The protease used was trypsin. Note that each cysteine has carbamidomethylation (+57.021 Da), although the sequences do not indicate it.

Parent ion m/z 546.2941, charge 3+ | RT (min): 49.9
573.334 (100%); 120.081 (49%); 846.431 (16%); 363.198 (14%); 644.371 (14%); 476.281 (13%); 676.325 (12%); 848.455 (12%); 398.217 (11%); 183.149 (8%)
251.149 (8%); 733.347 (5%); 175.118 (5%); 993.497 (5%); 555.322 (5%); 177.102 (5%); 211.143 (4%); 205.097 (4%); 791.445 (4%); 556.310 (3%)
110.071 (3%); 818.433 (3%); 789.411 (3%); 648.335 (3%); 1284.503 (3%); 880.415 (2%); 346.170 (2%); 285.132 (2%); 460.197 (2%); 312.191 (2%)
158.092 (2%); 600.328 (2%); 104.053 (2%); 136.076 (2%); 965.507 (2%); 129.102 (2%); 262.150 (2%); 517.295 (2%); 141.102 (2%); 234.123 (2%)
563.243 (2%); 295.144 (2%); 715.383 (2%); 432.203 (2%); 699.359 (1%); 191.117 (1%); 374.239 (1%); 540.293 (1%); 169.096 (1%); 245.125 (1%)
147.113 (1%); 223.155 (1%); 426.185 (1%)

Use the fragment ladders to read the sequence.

In neutral form, the 3+ precursor at m/z 546.2941 has a mass of 1635.860 Da.

y ladder from the C-terminus, baseline water + proton = 19.018:
y1 175.118: +156.100 = R
y2 262.150: +87.032 = S
y3 363.198: +101.048 = T
y4 476.281: +113.083 = L/I
y5 573.334: +97.053 = P
y6 644.371: +71.037 = A
y7 791.445: +147.074 = F
y8 848.455: +57.010 = G
From the final y ion to the whole peptide (MH+): 788.41 = an open gap

b ions in order from the N-terminus, measured from a proton (1.007):
b2 251.149: +250.142 = a gap that could be H + L/I
b3 398.217: +147.068 = F
b5 676.325: +278.108 = a gap that could be D + Y, or F + M
b6 789.411: +113.086 = L/I
b7 846.431: +57.020 = G
b8 993.497: +147.066 = F

Sequence with mass gaps: (250.142 Da)F(278.108 Da)LGFAPLTSR. Leu and Ile weigh the same, so both are written L.

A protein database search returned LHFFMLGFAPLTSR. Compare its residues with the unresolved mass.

LH weighs 250.143, for the gap of 250.142.
FM weighs 278.109, for the gap of 278.108.
The peptide's calculated mass is 1635.860 Da.

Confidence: high
Fragment ions: 175.12 y1+, 262.15 y2+, 363.20 y3+, 476.28 y4+, 573.33 y5+, 644.37 y6+, 791.45 y7+, 848.46 y8+, 251.15 b2+, 398.22 b3+, 676.33 b5+, 789.41 b6+, 846.43 b7+, 993.50 b8+, 158.09 y1-NH3+, 245.13 y2-NH3+, 346.17 y3-NH3+, 555.32 y5-H2O+, 556.31 y5-NH3+, 223.16 a2+, 648.34 a5+, 818.43 a7+, 965.51 a8+, 540.29 precursor-H2O+++, 141.10 int AP-CO, 169.10 int AP, 177.10 int GF-CO, 183.15 int PL-CO, 205.10 int GF, 211.14 int PL, 285.13 int HF, 295.14 int FF, 312.19 int PLT, 426.19 int FFM, 432.20 int HFF, 563.24 int HFFM, 104.05 imm(M), 110.07 imm(H), 120.08 imm(F)